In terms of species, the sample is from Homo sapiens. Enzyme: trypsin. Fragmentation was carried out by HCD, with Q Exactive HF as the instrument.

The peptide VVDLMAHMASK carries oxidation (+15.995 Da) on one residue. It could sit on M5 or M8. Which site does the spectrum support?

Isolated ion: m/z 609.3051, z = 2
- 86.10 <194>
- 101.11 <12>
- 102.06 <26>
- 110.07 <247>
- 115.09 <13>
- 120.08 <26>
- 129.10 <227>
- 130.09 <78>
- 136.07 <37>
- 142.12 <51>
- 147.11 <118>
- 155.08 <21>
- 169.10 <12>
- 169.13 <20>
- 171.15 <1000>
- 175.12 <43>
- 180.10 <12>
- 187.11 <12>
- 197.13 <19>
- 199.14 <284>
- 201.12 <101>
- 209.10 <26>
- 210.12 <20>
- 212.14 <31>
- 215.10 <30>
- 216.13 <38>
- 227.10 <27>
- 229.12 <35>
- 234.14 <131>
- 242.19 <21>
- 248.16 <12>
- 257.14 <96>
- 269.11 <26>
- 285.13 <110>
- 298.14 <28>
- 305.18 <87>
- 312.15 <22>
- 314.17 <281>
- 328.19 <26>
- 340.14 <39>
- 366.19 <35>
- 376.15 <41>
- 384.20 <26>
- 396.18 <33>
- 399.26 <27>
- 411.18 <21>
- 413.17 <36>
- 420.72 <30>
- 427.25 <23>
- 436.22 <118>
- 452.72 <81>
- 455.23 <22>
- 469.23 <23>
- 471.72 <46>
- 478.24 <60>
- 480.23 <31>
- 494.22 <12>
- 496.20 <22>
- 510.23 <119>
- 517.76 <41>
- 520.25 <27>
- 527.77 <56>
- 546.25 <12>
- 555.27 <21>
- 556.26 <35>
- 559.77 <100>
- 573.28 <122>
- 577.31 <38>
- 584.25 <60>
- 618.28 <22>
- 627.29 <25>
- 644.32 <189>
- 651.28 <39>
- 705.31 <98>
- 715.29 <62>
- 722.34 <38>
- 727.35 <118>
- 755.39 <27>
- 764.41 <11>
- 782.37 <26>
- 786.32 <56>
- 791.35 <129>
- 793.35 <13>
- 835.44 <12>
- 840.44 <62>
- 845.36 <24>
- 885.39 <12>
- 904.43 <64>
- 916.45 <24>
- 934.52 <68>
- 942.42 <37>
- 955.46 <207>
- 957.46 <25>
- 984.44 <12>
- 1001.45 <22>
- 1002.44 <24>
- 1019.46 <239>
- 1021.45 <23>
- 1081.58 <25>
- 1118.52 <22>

The modification sits at M5, so the peptide is VVDLM[Oxidation]AHMASK. Modification at M5 explains y4 at 436.22, y5 at 573.28 and y6 at 644.32; modification at M8 does not.

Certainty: 99%
Peak labels:
86.10	Imm-L/I
101.11	Imm-K
110.07	Imm-H
129.10	y1-18
130.09	y1-17
147.11	y1
171.15	a2
187.11	internal-VD-28
199.14	b2
201.12	internal-DL-28
209.10	internal-AH
215.10	internal-VD
216.13	y2-18
229.12	internal-DL
234.14	y2
269.11	internal-HM
305.18	y3
314.17	b3
328.19	internal-VDL
340.14	internal-AHM
376.15	internal-DLM[Oxidation]
396.18	y7^2
399.26	a4
411.18	internal-AHMA
420.72	y8-64^2
427.25	b4
436.22	y4
452.72	y8^2
478.24	y9-64^2
510.23	y9^2
527.77	y10-64^2
555.27	y5-18
556.26	y5-17
559.77	y10^2
573.28	y5
577.31	precursor-64^2
627.29	y6-17
644.32	y6
727.35	y7-64
791.35	y7
840.44	y8-64
904.43	y8
955.46	y9-64
1001.45	y9-18
1002.44	y9-17
1019.46	y9
1118.52	y10